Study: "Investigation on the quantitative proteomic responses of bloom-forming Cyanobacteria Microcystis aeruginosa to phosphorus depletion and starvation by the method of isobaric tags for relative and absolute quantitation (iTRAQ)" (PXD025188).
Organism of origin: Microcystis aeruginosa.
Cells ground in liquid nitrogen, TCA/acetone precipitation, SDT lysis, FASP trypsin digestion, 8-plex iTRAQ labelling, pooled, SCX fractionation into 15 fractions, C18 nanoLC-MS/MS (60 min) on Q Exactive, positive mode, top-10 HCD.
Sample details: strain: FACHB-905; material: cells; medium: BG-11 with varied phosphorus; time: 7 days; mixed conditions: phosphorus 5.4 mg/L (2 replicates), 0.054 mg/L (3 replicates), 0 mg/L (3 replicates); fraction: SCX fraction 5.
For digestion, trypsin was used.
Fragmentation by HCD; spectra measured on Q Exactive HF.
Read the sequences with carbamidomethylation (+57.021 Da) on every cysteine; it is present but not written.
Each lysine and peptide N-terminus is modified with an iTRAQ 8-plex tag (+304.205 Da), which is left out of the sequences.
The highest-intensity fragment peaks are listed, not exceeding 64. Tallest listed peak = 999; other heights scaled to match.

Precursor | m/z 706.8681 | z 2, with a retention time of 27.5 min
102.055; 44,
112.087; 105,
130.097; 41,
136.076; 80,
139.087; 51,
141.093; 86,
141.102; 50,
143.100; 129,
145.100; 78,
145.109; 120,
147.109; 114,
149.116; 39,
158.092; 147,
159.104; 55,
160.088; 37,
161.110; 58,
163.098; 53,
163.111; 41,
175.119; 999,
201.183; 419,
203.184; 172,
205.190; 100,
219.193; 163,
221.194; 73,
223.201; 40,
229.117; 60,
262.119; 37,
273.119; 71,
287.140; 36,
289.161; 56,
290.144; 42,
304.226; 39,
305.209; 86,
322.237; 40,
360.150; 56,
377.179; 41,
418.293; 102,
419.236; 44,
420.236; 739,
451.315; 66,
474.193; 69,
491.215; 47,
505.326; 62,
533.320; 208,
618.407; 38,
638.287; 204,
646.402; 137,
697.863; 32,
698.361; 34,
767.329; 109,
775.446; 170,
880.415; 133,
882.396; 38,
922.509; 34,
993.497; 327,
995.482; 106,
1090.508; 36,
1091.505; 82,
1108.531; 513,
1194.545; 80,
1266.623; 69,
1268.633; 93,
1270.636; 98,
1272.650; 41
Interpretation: DLLEFNSDR
Confidence: confident, 99%
Other possibilities: none found
Chemical formula: C54[13C]7H97N16[15N]O21 | Mass error: -2.4 ppm | Explained intensity: 52% | From protein: glutamate synthase (ferredoxin) (glsF, B0JJU1) | Neutral mass: 1411.722 Da | Order taken from the database: none
Ion assignments:
* 175.119 = y1
* 420.236 = b1
* 993.497 = y8
* 533.320 = b2
* 638.287 = y5
* 775.446 = b4
* 158.092 = y1-NH3
* 646.402 = b3
* 880.415 = y7
* 767.329 = y6
* 112.087 = immonium R-NH3
* 305.209 = cleaved tag
* 273.119 = y2-NH3
* 474.193 = y4-NH3
* 505.326 = a2
* 360.150 = y3-NH3
* 491.215 = y4
* 102.055 = immonium E
* 290.144 = y2
* 377.179 = y3
* 618.407 = a3
* 262.119 = int(FN)
* 698.361 = parent-NH3(2+)
* 922.509 = b5
* 697.863 = parent-H2O(2+)